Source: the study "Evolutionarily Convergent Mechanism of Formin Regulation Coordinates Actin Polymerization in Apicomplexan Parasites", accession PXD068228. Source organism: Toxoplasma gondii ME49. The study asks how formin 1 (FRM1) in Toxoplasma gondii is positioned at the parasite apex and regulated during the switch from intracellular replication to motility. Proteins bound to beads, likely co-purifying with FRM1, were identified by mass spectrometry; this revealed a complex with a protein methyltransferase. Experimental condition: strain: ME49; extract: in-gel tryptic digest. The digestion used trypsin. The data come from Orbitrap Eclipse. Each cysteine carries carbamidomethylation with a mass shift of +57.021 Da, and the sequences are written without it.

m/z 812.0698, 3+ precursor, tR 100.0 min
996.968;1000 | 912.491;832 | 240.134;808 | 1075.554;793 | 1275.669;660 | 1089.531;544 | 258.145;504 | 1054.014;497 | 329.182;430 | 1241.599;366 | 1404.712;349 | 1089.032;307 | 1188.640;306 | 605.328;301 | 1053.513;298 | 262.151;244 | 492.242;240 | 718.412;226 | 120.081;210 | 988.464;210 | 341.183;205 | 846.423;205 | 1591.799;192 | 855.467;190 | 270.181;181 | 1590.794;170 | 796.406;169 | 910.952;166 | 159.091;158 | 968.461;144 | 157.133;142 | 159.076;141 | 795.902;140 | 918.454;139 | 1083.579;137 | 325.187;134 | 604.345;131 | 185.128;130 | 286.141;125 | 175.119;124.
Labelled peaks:
175.119  y1
262.151  y2
492.242  y4
605.328  y5
718.412  y6
855.467  y7
912.491  y8
1075.554  y9
1188.640  y10
1275.669  y11
1404.712  y12
1590.794  y13
795.902  y13^2+
846.423  y14^2+
910.952  y15^2+
968.461  y16^2+
996.968  y17^2+
1053.513  y18^2+
1089.032  y19^2+
159.076  b2
258.145  b3
329.182  b4
988.464  y17-17^2+
240.134  b3-18
157.133  int AL-28
185.128  int AL
286.141  int LGD
159.091  W immonium
796.406  y13^2+ iso1
1054.014  y18^2+ iso1
1089.531  y19^2+ iso1
1591.799  y13 iso1
Best candidate: ASVALGDETWESLYGHLLTESR
Confidence: 0.99
PTMs: none | Elemental formula: C107H164N28O37 | Precursor error: +2.6 ppm | Explained intensity: 88% | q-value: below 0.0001 | Protein: GPI ethanolamine phosphate transferase 2 C-terminal domain-containing protein (TGME49_224920, S8EX92) | Protein positions: 321-342 | Stretches of unproven order: A1-S2, T19-E20